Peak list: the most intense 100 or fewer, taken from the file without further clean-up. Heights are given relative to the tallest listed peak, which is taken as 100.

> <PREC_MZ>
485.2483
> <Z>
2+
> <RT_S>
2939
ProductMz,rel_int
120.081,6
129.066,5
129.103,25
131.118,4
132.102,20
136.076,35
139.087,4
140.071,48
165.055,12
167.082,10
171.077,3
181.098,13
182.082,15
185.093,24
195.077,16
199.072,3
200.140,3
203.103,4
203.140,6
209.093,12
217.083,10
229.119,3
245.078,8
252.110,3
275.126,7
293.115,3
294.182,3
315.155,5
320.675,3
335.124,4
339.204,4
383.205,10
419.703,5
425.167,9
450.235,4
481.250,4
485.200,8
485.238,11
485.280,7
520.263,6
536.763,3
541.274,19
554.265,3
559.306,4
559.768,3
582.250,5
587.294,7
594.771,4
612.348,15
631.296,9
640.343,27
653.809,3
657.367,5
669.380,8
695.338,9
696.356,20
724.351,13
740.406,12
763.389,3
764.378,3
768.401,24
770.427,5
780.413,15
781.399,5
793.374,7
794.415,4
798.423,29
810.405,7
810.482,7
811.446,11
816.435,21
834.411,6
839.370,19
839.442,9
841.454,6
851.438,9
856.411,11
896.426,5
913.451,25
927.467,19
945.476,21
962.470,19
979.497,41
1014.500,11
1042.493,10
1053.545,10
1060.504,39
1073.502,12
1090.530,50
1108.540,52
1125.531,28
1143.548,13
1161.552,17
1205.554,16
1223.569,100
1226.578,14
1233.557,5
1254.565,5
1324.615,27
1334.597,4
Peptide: [Gln->pyro-Glu]-QPLQHHNL
P(correct): 0.90
PTMs: cyclisation to pyroglutamate on the N-terminus; Chemical formula: C43H64N14O12; Monoisotopic mass: 968.4828 Da; Error: -0.8 ppm; Matched intensity: 10%; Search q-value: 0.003; Neutral mass: 968.482 Da; Stretches of unproven order: Q1-P2, L3-Q4
Annotated peaks:
y1 132.102
a2 181.098
b2 209.093
y2-NH3 229.119
a3 294.182
y3 383.205
b7²⁺ 419.703
b4 450.235
y4 520.263
b5 587.294
y5-NH3 631.296
a6 696.356
b6 724.351

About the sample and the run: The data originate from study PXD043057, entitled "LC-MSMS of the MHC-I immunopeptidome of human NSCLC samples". organism=Homo sapiens. Sample conditions: material: lung tumor tissue; clinical group: non-small cell lung carcinoma; extract: MHC class I immunoprecipitation (W6/32), eluted peptides. Digestion: none; peptides measured without protease treatment. Source instrument: orbitrap.